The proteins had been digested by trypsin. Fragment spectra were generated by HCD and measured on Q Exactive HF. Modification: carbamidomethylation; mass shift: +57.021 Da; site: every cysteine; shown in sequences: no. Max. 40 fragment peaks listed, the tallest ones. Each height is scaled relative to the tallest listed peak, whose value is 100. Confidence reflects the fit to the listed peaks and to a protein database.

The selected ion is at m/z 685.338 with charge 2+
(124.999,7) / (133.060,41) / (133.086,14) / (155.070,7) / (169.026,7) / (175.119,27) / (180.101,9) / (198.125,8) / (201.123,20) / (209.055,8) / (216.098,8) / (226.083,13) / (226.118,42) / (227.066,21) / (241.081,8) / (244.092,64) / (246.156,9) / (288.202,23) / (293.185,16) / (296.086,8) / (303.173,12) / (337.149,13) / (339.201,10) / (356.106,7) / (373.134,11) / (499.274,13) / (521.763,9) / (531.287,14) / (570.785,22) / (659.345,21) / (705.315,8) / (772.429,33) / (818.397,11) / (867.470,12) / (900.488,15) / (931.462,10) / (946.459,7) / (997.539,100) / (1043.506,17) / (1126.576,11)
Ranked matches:
- DQEPQLQNEIR (0.99)
Modified residues: none | Molecular formula: C56H92N18O22 | Cleavages seen: 8 of 10 | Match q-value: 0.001 | Neutral mass: 1368.661 Da | Termini: one end was not made by the enzyme
Identified fragments:
(124.999,7) <?> / (133.060,41) <?> / (133.086,14) <?> / (155.070,7) <?> / (169.026,7) <?> / (175.119,27) <y1> / (180.101,9) <?> / (198.125,8) <internal PQ-CO> / (201.123,20) <?> / (209.055,8) <?> / (216.098,8) <a2> / (226.083,13) <b2-H2O> / (226.118,42) <internal PQ> / (227.066,21) <b2-NH3> / (241.081,8) <?> / (244.092,64) <b2> / (246.156,9) <?> / (288.202,23) <y2> / (293.185,16) <?> / (296.086,8) <?> / (303.173,12) <?> / (337.149,13) <?> / (339.201,10) <internal PQL> / (356.106,7) <b3-NH3> / (373.134,11) <b3> / (499.274,13) <y8++> / (521.763,9) <?> / (531.287,14) <y4> / (570.785,22) <?> / (659.345,21) <y5> / (705.315,8) <?> / (772.429,33) <y6> / (818.397,11) <?> / (867.470,12) <?> / (900.488,15) <y7> / (931.462,10) <?> / (946.459,7) <?> / (997.539,100) <y8> / (1043.506,17) <?> / (1126.576,11) <y9>